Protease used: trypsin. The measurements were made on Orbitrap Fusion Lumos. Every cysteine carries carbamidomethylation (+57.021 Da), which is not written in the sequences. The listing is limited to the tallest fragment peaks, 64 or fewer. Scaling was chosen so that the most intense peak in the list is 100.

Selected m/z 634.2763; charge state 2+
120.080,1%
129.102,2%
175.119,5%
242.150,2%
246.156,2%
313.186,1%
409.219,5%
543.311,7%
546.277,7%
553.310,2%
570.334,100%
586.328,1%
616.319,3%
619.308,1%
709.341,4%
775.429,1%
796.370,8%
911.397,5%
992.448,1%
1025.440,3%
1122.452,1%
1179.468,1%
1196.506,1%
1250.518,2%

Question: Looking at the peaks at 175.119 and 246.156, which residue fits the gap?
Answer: The interval measures 71.037 and matches alanine (A), residue mass 71.037.

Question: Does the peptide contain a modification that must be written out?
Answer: Nope.

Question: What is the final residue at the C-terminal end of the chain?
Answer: The residue is arginine (R).

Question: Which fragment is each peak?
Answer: y1 +R 175.119, y2 +A 246.156, y3 +Y 409.219, y4 +H 546.277, y5 +Y 709.341, y6 +S 796.370, y7 +D 911.397, y8 +N 1025.440, y10 +GN 1196.506, y9-NH3 1122.452

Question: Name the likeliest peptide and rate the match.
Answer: {"AGNNDSYHYAR": "99%"}

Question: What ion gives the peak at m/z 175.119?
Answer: Ion: y1. m/z: 175.119. Corresponds to the last residue (R), charge 1+.

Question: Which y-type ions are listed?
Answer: y1, y2, y3, y4, y5, y6, y7, y8 and y10.